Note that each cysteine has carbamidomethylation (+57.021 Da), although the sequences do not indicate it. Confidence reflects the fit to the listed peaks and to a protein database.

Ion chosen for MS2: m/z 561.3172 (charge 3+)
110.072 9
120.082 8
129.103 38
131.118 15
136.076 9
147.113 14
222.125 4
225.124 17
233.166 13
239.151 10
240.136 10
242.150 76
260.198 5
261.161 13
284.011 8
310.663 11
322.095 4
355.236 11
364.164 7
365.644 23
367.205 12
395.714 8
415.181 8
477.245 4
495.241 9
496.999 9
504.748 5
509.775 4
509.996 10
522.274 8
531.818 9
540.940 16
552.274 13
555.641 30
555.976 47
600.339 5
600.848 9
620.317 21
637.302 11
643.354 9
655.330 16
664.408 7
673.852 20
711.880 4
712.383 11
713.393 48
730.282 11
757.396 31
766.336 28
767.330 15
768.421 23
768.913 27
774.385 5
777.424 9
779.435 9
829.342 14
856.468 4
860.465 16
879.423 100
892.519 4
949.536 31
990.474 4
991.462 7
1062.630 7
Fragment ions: 147.113 (y1), 260.198 (y2), 664.408 (y5), 779.435 (y6), 892.519 (y7), 949.536 (y8), 1062.630 (y9), 531.818 (y9++), 600.339 (y10++), 713.393 (y12++), 777.424 (y13++), 620.317 (b5), 310.663 (b5++), 367.205 (b6++), 395.714 (b7++), 509.775 (b9++), 655.330 (b11++), 711.880 (b12++), 768.421 (b13++), 129.103 (y1-H2O), 768.913 (y13-NH3++), 239.151 (b2-H2O), 240.136 (b2-NH3), 120.082 (b2-H2O++), 555.641 (precursor-NH3+++), 364.164 (int(PEH)), 477.245 (int(PEHL)), 110.072 (H immonium), 136.076 (Y immonium), 555.976 (precursor-NH3+++ isotope)
Leading candidate: KQPEHLGLDQYIIK - very high
Molecular formula: C77H124N20O22; Precursor error: +5.9 ppm; From protein: Calcium uptake protein 1, mitochondrial (MICU1, Q9BPX6); Taxon: Homo sapiens; Neutral mass: 1680.930 Da; Order not shown by the fragments: P3-E4, Q10-Y11

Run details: The analysed material came from Homo sapiens. Fragmentation technique: HCD.